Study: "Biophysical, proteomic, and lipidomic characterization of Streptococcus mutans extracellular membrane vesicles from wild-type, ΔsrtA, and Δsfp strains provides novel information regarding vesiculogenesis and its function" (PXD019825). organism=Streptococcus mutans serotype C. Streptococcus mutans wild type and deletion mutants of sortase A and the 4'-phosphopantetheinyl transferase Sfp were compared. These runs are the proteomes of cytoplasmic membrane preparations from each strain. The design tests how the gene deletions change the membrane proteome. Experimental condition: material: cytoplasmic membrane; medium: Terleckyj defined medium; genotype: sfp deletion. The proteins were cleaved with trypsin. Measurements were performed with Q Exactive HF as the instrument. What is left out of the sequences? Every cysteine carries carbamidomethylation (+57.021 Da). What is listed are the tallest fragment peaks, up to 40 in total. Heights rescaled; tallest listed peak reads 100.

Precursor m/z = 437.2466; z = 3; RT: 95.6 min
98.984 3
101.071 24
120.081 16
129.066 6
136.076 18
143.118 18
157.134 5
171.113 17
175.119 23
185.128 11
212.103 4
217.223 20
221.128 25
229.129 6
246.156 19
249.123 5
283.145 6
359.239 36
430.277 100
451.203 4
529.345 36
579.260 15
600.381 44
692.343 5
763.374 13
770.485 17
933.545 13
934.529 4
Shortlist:
* GATFYGIAVALAR | 99%
PTMs: none
Share of listed intensity explained: 93%
Cleavages seen: 9 of 12
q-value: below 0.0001
Protein match: L-lactate dehydrogenase (ldh, P26283)
Location: 233-245
Taxon: Streptococcus mutans
Precursor neutral mass: 1308.718 Da
Stretches of unproven order: G1-A2, T3-F4, G6-I7
Ion assignments: 175.119 [y1]; 246.156 [y2]; 359.239 [y3]; 430.277 [y4]; 529.345 [y5]; 600.381 [y6]; 770.485 [y8]; 933.545 [y9]; 129.066 [b2]; 229.129 [y2-NH3]; 212.103 [b3-H2O]; 579.260 [b6-H2O]; 692.343 [b7-H2O]; 763.374 [b8-H2O]; 101.071 [a2]; 143.118 [internal-GI-CO]; 157.134 [internal-IA-CO]; 171.113 [internal-GI]; 185.128 [internal-IA]; 221.128 [internal-TF-CO]; 249.123 [internal-TF]; 120.081 [Imm-F]; 136.076 [Imm-Y]